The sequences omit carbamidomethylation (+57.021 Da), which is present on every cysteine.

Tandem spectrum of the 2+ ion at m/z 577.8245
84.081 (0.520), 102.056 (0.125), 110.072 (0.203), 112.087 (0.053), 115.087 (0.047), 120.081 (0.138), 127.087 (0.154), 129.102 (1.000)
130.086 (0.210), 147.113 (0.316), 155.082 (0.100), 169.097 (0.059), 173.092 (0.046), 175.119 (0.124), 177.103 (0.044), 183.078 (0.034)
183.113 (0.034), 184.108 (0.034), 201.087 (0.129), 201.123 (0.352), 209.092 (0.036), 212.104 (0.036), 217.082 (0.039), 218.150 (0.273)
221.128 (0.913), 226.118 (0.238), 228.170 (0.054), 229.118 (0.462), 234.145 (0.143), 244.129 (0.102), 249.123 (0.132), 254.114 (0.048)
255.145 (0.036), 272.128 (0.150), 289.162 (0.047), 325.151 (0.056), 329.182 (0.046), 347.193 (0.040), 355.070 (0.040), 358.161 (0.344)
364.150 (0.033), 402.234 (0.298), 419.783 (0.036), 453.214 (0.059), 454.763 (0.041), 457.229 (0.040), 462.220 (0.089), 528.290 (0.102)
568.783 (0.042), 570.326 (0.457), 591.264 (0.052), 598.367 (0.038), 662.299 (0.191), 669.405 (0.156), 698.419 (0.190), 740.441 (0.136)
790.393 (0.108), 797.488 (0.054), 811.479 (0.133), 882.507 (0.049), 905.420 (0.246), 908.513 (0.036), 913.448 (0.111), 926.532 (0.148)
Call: VEEVKPAPASK
Reliability: confident, 99%
Explained intensity: 49%; Backbone bonds with an ion: 8 of 10; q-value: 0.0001; Source protein: Uncharacterized protein (MXAN_0875, Q1DDY7); Residues: 187-197; Organism: Myxococcus xanthus; Observed mass: 1153.634 Da; Residues the ladder does not order: P6-A7, P8-A9
Peak assignments: 129.102 is y1-H2O | 84.081 is imm(K-NH3) | 229.118 is b2 | 570.326 is y6 | 201.123 is a2 | 358.161 is b3 | 147.113 is y1 | 402.234 is y4 | 130.086 is y1-NH3 | 698.419 is y7 | 926.532 is y9 | 234.145 is y2 | 102.056 is imm(E) | 528.290 is y10^2 | 797.488 is y8 | 454.763 is y9-H2O^2 | 457.229 is b4 | 908.513 is y9-H2O
Looks chimeric with: TFDKAEDEAK (2+, m/z 577.27): 218.150 is y2 | 249.123 is b2 | 347.193 is y3 | 364.150 is b3 | 462.220 is y4 | 591.264 is y5 | 662.299 is y6 | 790.393 is y7 | 905.420 is y8

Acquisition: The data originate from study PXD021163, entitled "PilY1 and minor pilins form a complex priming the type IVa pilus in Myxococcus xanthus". Sample origin: Myxococcus xanthus DK 1622. Sample details: strain: DK1622 derivative. Enzyme: trypsin. Measured on Q Exactive.